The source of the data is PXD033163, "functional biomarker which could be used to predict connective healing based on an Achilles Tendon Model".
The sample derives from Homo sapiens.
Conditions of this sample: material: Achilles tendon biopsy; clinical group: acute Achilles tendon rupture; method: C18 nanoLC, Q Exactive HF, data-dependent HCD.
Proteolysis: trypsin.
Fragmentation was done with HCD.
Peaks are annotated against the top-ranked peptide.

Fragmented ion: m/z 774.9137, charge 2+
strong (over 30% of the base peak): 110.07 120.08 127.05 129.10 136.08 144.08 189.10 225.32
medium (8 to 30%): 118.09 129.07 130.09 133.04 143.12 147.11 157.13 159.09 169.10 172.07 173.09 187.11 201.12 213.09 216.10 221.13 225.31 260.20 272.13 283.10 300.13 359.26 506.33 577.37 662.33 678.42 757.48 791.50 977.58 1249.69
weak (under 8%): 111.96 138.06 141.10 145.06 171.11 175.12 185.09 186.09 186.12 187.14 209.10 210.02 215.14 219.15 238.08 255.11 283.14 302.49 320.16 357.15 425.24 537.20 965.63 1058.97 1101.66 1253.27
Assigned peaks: y1 (147.11), y2 (260.20), y3 (359.26), y4 (506.33), y5 (577.37), y6 (678.42), y7 (791.50), y8 (977.58), y11 (1249.69), b1 (172.07), b2 (300.13), b3 (357.15), y1-H2O (129.10), y1-NH3 (130.09), b2-NH3 (283.10), a1 (144.08), a2 (272.13), internal TA (173.09), internal QG (186.09), internal LT-CO (187.14), internal LT (215.14), internal NT (216.10), internal TAF (320.16), imm(F) (120.08), imm(W) (159.09)
Candidate peptides:
* [Carbamidomethyl]-NQGNTWLTAFVLK: 0.90
Elemental formula: C71H109N19O20
Monoisotopic mass: 1547.8096 Da
Matched intensity: 52%